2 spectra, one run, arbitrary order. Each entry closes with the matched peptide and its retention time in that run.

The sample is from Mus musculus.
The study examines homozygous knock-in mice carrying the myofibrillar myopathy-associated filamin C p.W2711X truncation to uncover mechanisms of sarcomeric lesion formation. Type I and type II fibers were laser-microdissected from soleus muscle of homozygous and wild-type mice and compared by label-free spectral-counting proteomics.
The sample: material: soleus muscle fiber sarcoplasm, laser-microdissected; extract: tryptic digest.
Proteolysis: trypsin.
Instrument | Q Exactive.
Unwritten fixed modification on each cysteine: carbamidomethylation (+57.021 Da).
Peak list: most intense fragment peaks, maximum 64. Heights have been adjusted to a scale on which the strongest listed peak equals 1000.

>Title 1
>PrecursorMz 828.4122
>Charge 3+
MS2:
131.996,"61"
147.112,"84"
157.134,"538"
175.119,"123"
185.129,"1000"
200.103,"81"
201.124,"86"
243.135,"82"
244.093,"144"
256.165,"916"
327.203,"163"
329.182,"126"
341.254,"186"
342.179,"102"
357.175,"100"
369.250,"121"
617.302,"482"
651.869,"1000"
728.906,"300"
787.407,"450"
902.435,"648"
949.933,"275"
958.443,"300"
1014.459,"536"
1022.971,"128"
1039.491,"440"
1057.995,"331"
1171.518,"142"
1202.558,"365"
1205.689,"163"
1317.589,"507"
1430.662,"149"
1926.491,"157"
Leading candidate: IAAIAQELNELDYHDAVNVNDR
Conf.: 99%
Ion assignments: {"a2": 157.13, "y1": 175.12, "b2": 185.13, "int(AQ)": 200.10, "int(EL)": 243.14, "int(NE)": 244.09, "b3": 256.17, "int(AAIA)": 327.20, "a4": 341.25, "int(ELN)": 357.18, "b4": 369.25, "y5": 617.30, "y7": 787.41, "y8": 902.44, "y16-NH3^2": 949.93, "y16^2": 958.44, "y9": 1039.49, "y18^2": 1058.00, "y10": 1202.56, "y11": 1317.59, "y12": 1430.66}
RT: 72.8 min

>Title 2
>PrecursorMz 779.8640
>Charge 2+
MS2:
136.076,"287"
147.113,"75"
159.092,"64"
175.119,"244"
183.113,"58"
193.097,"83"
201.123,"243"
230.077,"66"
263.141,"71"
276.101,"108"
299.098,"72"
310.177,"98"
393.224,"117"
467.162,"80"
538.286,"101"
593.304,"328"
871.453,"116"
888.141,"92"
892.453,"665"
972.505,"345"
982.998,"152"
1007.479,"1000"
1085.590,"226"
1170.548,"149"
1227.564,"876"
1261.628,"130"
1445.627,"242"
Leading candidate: ISMGYDLGEAEFAR
Conf.: 99%
Ion assignments: {"Y immonium": 136.08, "y1": 175.12, "b2-H2O": 183.11, "b2": 201.12, "int(SMG)": 276.10, "y3": 393.22, "int(MGYD)": 467.16, "y5": 593.30, "y8": 892.45, "y9": 1007.48, "y10": 1170.55, "y11": 1227.56, "y13": 1445.63}
RT: 69.7 min